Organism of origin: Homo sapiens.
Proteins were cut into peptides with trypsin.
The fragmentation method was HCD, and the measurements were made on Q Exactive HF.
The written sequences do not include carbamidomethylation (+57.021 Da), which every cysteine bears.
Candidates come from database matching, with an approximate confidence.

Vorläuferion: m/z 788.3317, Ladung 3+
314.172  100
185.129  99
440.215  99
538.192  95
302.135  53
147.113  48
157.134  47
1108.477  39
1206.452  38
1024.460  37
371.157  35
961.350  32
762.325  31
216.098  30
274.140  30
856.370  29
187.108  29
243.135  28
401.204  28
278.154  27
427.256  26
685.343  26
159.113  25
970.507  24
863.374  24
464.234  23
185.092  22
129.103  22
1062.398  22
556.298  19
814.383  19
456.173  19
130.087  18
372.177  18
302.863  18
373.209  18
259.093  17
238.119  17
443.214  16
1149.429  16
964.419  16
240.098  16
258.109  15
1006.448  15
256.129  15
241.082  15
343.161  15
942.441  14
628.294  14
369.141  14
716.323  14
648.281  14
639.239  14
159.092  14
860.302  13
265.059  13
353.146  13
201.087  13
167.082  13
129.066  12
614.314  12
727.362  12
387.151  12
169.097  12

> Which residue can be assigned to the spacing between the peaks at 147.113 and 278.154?
Gap of 131.041 observed, consistent with residue mass 131.040 for methionine (M).

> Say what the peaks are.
{"y1": 147.113, "y2": 278.154, "y3": 464.234, "y6": 860.302, "y7": 961.350, "y8": 1062.398, "y9": 1149.429, "y10": 1206.452, "b2": 185.129, "b3": 314.172, "b4": 427.256, "b5": 556.298, "b6": 685.343, "b7": 814.383, "b8": 942.441, "y1-H2O": 129.103, "y1-NH3": 130.087, "y5-H3PO4": 648.281, "y6-H3PO4": 762.325, "y7-H3PO4": 863.374, "y8-H3PO4": 964.419, "y10-H3PO4": 1108.477, "a2": 157.134, "internal AE": 201.087, "internal QS": 216.098, "internal EQ-H2O": 240.098, "internal EE-H2O": 241.082, "internal EL": 243.135, "internal EQ": 258.109, "internal EE": 259.093, "internal EEQ-H2O": 369.141, "internal ELE": 372.177, "internal EEQ": 387.151, "internal AELE": 443.214, "immonium W": 159.092}

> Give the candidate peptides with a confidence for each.
IAELEEEQSQGSTTNS[Phospho]DWMK - firm

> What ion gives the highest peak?
m/z 314.172: b3, the first 3 residues (IAE), charge 1+.

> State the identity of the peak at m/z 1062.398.
m/z 1062.398 is y8: the last 8 residues (TTNSDWMK), charge 1+.